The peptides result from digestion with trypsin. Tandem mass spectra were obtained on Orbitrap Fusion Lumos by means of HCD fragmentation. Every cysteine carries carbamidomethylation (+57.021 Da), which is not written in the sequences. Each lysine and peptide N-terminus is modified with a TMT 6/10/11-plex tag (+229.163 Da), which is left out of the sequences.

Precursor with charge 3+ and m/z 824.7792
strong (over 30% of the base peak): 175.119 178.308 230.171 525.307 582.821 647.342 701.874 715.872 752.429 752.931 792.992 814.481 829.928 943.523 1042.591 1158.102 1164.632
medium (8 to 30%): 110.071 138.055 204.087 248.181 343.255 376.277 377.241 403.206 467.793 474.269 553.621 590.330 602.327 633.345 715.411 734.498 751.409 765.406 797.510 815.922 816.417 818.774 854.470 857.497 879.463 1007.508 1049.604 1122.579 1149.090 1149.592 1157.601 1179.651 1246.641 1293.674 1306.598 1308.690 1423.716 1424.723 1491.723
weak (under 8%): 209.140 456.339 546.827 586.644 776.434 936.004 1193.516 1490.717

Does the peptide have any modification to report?
No modifications to list.

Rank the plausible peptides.
FKAEDDEHVEVIQGIER (prob. 99%)

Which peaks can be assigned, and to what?
175.119 y1 +R
474.269 y4 +GIE
602.327 y5 +Q
715.411 y6 +I
814.481 y7 +V
943.523 y8 +E
1042.591 y9 +V
1179.651 y10 +H
590.330 y10^2
1308.690 y11 +E
1423.716 y12 +D
377.241 b1 +F
734.498 b2 +K
467.793 b4^2 +AE
1049.604 b5 +D
525.307 b5^2
1164.632 b6 +D
582.821 b6^2
1293.674 b7 +E
647.342 b7^2
715.872 b8^2 +H
765.406 b9^2 +V
829.928 b10^2 +E
879.463 b11^2 +V
936.004 b12^2 +I
818.774 parent-18^3
110.071 immonium H
230.171 whole tag
1424.723 y12+i

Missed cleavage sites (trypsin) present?
The sequence shows 1: after K2.

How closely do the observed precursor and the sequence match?
Expected m/z 824.7760; deviation +3.9 ppm.

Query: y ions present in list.
y1, y4, y5, y6, y7, y8, y9, y10, y11 and y12.

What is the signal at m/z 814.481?
At m/z 814.481 the ion is y7, which denotes the last 7 residues (VIQGIER), charge 1+.